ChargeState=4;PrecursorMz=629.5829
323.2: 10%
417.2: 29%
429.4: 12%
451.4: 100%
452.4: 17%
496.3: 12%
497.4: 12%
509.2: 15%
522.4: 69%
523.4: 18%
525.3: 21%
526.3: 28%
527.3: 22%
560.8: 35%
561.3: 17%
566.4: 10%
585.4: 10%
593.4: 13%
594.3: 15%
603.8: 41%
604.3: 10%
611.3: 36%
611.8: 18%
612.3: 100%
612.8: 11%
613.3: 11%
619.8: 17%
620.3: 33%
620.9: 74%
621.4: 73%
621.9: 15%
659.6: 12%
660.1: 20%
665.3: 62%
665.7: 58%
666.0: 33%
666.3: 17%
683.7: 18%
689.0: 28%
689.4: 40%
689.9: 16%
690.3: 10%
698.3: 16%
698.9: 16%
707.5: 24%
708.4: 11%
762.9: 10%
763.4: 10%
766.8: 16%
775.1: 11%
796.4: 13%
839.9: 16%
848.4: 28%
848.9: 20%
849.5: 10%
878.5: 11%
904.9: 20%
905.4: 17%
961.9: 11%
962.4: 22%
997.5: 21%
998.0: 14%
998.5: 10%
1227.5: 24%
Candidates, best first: {"LGEHNIDVLEGNEQFINAAK[iTRAQ8plex]": "confident, 99%"}
Modified residues: an iTRAQ 8-plex tag on K20 | Calculated monoisotopic mass: 2514.3021 Da | Error: +0.1 ppm | Backbone bonds with an ion: 9 of 19 | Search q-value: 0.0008 | Protein's organism: Sus scrofa | Order taken from the database: L1-V8, G11-Q14
Labelled peaks:
y1+: 451.4
y2+: 522.4
y4-H2O+ or y10-H2O++: 689.4
b10++: 560.8
b15++: 848.4
y4+: 707.5
b18++: 997.5
b16++: 904.9
y2+ isotope: 523.4
y1+ isotope: 452.4
y10++: 698.3
y3+: 593.4
b9++: 496.3
b14++: 775.1
b8+: 878.5
b17++: 961.9
y4+ isotope: 708.4
y11++: 762.9

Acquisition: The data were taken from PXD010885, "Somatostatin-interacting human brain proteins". The sample analysed here came from Homo sapiens. The sample: material: brain frontal lobe extract; clinical group: non-dementia postmortem; extract: streptavidin affinity capture eluate with biotinylated somatostatin peptide baits; mixed baits: SST28, SST14, SST14Δ7–10 control. Proteins were digested with trypsin. Instrument and fragmentation method: Orbitrap Fusion ETD, CID. Fragment m/z values are accurate only to about 0.5.